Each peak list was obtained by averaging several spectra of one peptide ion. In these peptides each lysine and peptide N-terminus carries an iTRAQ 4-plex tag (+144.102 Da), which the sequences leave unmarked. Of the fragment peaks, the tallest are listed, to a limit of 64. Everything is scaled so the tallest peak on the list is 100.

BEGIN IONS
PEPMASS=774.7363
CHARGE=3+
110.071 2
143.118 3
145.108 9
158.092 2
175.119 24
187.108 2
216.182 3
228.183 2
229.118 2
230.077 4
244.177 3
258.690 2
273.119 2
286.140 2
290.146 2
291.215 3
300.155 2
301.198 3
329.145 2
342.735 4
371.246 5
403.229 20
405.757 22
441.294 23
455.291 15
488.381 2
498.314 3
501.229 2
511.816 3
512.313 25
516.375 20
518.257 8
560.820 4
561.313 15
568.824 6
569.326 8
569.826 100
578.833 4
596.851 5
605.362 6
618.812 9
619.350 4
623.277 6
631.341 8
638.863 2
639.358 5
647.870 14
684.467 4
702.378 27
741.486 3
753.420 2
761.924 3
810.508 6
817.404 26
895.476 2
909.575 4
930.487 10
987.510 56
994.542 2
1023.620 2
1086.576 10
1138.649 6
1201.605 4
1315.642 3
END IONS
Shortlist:
* VKPAGS[Phospho]VNDVGLDALDLDR | secure
Mods: phosphorylation on S6; Theoretical neutral mass: 2321.1872 Da; Backbone bonds with an ion: 16 of 18; Source protein: Ena/VASP-like protein (Evl, P70429); Protein positions: 362-380
Labelled peaks:
145.108 intact tag
158.092 y1-NH3
175.119 y1
216.182 a1
229.118 internal LD
230.077 internal ND
244.177 b1
258.690 b2^2+
273.119 y2-NH3
286.140 internal GLD
290.146 y2
300.155 internal LDA
329.145 internal VND
342.735 b4^2+
371.246 b5^2+
403.229 y3
405.757 b6-H3PO4^2+
441.294 internal KPA
455.291 b7-H3PO4^2+
488.381 a2
498.314 internal KPAG
501.229 y4-NH3
512.313 b8-H3PO4^2+
516.375 b2
518.257 y4
569.826 b9-H3PO4^2+
618.812 b9^2+
631.341 y5
647.870 b11-H3PO4^2+
684.467 b4
702.378 y6
741.486 b5
761.924 b13-H3PO4^2+
810.508 b6-H3PO4
817.404 y7
909.575 b7-H3PO4
930.487 y8
987.510 y9
1023.620 b8-H3PO4
1086.576 y10
1138.649 b9-H3PO4
1201.605 y11
1315.642 y12

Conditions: This sample is of Mus musculus origin. Fragmentation technique: HCD.